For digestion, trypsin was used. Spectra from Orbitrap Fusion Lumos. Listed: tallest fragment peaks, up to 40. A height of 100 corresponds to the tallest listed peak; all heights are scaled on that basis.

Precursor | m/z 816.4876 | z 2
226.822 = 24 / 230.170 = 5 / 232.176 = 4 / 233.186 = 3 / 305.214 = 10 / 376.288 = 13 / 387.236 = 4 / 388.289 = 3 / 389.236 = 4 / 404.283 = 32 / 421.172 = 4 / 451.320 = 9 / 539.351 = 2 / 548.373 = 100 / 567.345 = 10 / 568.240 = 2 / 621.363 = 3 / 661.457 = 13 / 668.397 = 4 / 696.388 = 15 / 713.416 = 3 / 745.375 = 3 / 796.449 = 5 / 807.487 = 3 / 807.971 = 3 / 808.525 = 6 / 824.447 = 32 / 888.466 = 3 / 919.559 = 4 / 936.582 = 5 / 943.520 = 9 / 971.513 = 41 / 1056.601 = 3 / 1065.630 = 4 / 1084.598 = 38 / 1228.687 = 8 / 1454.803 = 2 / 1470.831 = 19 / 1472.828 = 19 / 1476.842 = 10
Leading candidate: [TMTpro]-VYEQFLPK[TMTpro] 0.99
Molecular formula: C66[13C]14H124N12[15N]4O19
Calculated mass: 1630.9580 Da
Backbone bonds with an ion: 7 of 7
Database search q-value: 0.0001
Precursor neutral mass: 1630.961 Da
Fragment ions: 305.214 tag ion | 376.288 a1+ | 404.283 b1+ | 421.172 internal YEQ | 451.320 y1+ | 539.351 a2+ | 548.373 y2+ | 567.345 b2+ | 568.240 internal YEQF | 661.457 y3+ | 668.397 a3+ | 696.388 b3+ | 796.449 a4+ | 807.487 p-H2O++ | 807.971 p-NH3++ | 808.525 y4+ | 824.447 b4+ | 919.559 y5-NH3+ | 936.582 y5+ | 943.520 a5+ | 971.513 b5+ | 1056.601 a6+ | 1065.630 y6+ | 1084.598 b6+ | 1228.687 y7+